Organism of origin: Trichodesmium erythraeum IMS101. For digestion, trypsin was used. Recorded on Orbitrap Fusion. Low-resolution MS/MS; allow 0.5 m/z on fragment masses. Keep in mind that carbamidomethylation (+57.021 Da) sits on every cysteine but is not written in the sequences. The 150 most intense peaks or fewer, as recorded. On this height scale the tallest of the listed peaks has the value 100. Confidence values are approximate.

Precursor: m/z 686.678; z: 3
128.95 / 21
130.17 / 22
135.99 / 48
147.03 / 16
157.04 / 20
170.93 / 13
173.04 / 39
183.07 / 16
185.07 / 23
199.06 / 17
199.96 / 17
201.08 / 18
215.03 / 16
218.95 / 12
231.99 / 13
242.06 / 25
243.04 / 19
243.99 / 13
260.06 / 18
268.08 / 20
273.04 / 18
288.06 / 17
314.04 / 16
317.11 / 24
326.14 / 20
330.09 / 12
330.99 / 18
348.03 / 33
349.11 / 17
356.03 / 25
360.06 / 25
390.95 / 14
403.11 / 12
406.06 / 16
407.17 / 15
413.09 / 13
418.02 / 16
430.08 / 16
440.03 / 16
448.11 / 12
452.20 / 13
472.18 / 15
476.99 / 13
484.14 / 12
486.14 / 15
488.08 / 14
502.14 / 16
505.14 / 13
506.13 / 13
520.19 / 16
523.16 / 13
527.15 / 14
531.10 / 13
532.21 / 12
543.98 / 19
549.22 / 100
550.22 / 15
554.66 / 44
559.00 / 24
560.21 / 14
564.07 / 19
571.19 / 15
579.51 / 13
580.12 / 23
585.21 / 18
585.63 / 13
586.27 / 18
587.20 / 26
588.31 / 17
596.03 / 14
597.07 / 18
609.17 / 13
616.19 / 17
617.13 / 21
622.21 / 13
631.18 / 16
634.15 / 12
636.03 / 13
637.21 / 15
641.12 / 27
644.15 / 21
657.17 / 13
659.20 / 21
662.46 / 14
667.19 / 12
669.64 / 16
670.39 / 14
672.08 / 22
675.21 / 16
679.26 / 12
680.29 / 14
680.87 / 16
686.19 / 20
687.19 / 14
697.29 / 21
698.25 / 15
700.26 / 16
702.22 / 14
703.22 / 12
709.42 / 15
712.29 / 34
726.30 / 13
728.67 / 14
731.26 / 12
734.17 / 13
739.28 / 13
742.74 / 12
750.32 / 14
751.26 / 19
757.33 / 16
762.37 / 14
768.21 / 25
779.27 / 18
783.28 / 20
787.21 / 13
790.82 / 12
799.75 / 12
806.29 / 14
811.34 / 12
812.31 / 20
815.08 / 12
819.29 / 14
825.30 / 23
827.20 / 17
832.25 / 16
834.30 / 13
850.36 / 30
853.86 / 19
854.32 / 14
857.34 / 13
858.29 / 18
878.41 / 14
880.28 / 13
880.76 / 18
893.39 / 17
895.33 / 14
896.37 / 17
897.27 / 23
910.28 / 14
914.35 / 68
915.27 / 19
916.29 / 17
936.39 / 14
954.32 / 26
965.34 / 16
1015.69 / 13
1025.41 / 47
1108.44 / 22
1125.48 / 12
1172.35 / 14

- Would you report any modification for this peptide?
  Yes. Mods: oxidation on M17.

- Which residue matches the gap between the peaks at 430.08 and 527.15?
  The step is 97.07; proline (P) has residue mass 97.05 and matches it.

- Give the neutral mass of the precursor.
  That works out to 2057.012 Da: (m/z − 1.00728) × 3.

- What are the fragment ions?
  y1 +K	147.03
y2 +I	260.06
y5 +YAM(ox)	641.12
y7 +GE	827.20
y8 +S	914.35
y15²⁺	815.08
b3 +TTN	317.11
b4 +L	430.08
b5 +P	527.15
b7 +VA	697.29
b8 +A	768.21
b10²⁺ +YN	523.16
b14²⁺	709.42
b15²⁺ +Y	790.82
immonium Y	135.99
y8 isotope	915.27

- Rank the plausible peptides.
  1. TTNLPVAAYNVSGEYAM(ox)IK 99%

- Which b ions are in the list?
  b3, b4, b5, b7, b8, b10, b14 and b15.

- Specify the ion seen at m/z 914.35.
  The ion observed at m/z 914.35 is y8. It represents the last 8 residues (SGEYAMIK), charge 1+.

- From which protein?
  Delta-aminolevulinic acid dehydratase (Tery_4608, Q10VZ2), residues 273 to 291.